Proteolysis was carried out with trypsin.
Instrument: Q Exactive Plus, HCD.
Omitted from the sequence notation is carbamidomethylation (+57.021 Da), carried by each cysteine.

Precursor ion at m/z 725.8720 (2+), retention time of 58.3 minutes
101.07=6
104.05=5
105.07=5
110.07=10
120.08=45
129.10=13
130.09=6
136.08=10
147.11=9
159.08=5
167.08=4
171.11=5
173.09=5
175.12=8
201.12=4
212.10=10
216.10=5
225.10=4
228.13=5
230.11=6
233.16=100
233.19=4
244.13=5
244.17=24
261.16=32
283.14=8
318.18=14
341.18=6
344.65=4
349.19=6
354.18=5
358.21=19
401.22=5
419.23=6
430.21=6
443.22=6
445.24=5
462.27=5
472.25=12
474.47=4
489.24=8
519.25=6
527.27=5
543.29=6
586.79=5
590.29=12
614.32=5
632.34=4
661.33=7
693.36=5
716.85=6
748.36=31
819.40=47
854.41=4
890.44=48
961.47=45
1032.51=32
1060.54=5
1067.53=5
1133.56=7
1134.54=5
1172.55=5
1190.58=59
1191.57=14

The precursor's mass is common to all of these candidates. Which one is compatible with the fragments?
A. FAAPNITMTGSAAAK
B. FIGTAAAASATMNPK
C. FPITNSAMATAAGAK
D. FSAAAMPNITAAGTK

Answer: B

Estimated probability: 0.99
Peak assignments: 104.05 (Imm-M), 120.08 (Imm-F), 129.10 (y1-H2O), 130.09 (y1-NH3), 147.11 (y1), 159.08 (int. GT), 171.11 (int. IG), 173.09 (int. TA), 212.10 (int. NP), 230.11 (int. GTA), 233.16 (a2), 244.13 (int. TAA), 244.17 (y2), 261.16 (b2), 318.18 (b3), 341.18 (y3-NH3), 358.21 (y3), 401.22 (b4-H2O), 419.23 (b4), 472.25 (b5-H2O), 489.24 (y4), 543.29 (b6-H2O), 586.79 (y13-H2O²⁺), 590.29 (y5), 632.34 (b7), 661.33 (y6), 748.36 (y7), 819.40 (y8), 890.44 (y9), 961.47 (y10), 1032.51 (y11), 1133.56 (y12), 1190.58 (y13)